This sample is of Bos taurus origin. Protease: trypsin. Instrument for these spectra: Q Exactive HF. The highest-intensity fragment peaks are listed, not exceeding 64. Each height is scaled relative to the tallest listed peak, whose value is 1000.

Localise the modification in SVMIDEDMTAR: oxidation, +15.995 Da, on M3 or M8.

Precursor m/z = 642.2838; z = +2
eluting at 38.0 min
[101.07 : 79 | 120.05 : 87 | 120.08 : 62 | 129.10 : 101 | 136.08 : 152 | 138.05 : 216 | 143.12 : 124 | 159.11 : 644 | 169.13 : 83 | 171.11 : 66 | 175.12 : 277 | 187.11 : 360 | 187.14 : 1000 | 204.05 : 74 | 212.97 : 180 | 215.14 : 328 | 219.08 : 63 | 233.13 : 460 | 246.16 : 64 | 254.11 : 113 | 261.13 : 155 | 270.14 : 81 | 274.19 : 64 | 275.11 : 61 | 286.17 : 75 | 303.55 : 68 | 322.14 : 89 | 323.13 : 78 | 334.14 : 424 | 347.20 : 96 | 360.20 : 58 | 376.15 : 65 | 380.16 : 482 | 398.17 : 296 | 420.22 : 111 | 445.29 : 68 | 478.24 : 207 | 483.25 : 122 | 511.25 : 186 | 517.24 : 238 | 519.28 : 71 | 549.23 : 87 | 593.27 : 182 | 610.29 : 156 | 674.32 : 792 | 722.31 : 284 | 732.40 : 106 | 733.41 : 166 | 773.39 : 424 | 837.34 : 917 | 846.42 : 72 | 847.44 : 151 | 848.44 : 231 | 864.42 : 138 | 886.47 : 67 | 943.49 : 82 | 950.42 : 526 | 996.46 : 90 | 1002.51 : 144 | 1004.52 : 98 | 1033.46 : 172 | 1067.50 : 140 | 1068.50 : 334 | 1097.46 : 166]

The modification is located at M3, i.e. SVM[Oxidation]IDEDMTAR. Modification at M3 explains b3 at 334.14, y7 at 837.34 and y8 at 950.42; modification at M8 does not.

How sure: almost certain, 99%
Assignments: y7 837.34, a2 159.11, y8 950.42, b3 334.14, b2 187.11, y6 722.31, y1 175.12, y9-CH4SO++ 517.24, y4 478.24, y5 593.27, y9-CH4SO 1033.46, y9 1097.46, precursor-CH4SO++ 610.29, y3 347.20, y9++ 549.23, b3-CH4SO 270.14, M[Oxidation]ID internal 376.15, y2 246.16